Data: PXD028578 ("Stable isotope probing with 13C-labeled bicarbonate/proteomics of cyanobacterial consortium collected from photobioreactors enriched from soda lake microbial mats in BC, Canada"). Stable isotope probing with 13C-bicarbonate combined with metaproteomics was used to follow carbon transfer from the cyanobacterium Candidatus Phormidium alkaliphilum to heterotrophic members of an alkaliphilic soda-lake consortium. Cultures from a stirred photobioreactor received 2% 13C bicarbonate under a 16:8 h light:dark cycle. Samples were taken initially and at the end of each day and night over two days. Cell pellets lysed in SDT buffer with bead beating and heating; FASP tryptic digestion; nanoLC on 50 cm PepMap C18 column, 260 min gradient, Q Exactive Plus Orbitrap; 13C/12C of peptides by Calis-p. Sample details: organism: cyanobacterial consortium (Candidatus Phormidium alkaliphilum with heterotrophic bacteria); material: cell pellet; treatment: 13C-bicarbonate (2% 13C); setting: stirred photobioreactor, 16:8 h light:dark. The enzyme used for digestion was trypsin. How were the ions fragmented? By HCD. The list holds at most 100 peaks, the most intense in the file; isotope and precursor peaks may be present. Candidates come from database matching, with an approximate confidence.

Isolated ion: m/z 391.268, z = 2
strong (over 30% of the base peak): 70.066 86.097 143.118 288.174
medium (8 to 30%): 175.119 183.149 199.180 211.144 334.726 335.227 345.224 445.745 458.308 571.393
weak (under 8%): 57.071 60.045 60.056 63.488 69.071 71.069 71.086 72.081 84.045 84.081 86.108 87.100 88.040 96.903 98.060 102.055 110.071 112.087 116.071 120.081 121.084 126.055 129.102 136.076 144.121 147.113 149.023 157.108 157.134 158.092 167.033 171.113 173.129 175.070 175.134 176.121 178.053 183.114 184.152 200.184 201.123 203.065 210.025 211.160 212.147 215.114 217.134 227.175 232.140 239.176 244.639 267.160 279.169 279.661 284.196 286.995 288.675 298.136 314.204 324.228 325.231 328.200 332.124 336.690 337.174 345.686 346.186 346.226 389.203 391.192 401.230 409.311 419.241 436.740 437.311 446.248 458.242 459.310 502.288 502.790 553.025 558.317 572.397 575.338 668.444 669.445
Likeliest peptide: IPLLIGR
Probability correct: 99%
Modified residues: none; Formula: C37H68N10O8; Monoisotopic mass: 780.5222 Da; Bonds covered: 6 of 6; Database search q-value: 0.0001; Precursor neutral mass: 780.521 Da; Order not shown by the fragments: none
What each peak is:
- y1 +R, 175.12
- y2 +G, 232.14
- y3 +I, 345.22
- y4 +L, 458.31
- y5 +L, 571.39
- y6 +P, 668.44
- y6^2+, 334.73
- b2 +IP, 211.14
- b3 +L, 324.23
- b4 +L, 437.31
- y1-H2O, 157.11
- y1-NH3, 158.09
- y2-NH3, 215.11
- y3-NH3, 328.20
- a2, 183.15
- internal IG-CO, 143.12
- internal IG, 171.11
- internal LL-CO, 199.18
- internal LL, 227.18
- internal LIG, 284.20
- immonium P, 70.07
- immonium L/I, 86.10
- immonium R-NH3, 112.09
- immonium P isotope, 71.07
- immonium L/I isotope, 87.10
- internal IG-CO isotope, 144.12
- y1 isotope, 176.12
- a2 isotope, 184.15
- internal LL-CO isotope, 200.18
- b2 isotope, 212.15
- b3 isotope, 325.23
- y6^2+ isotope, 335.23
- y3 isotope, 346.23
- y4 isotope, 459.31
- y5 isotope, 572.40
- y6 isotope, 669.45